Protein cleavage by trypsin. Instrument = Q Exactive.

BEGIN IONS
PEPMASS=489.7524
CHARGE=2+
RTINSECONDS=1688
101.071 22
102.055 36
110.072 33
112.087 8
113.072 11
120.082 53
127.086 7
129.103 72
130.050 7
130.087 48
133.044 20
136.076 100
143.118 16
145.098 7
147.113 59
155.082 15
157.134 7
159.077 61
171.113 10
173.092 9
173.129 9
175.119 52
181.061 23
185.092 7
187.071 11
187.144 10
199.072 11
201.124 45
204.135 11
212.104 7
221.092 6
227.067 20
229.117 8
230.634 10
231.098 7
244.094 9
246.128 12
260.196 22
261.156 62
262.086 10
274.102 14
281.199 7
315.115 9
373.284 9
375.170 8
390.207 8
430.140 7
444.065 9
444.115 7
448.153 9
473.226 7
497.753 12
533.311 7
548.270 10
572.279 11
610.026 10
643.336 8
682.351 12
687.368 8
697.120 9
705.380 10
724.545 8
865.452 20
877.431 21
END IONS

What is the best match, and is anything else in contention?
  TGDATC[Carbamidomethyl]IIK (high, 99%)

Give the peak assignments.
129.103 → y1-H2O
130.087 → y1-NH3
133.044 → imm C(cam)
147.113 → y1
159.077 → b2
244.094 → internal GDA
260.196 → y2
274.102 → b3
373.284 → y3
375.170 → internal TC[Carbamidomethyl]I
448.153 → internal DATC[Carbamidomethyl]
533.311 → y4
877.431 → y8

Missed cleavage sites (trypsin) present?
Missed sites: 0.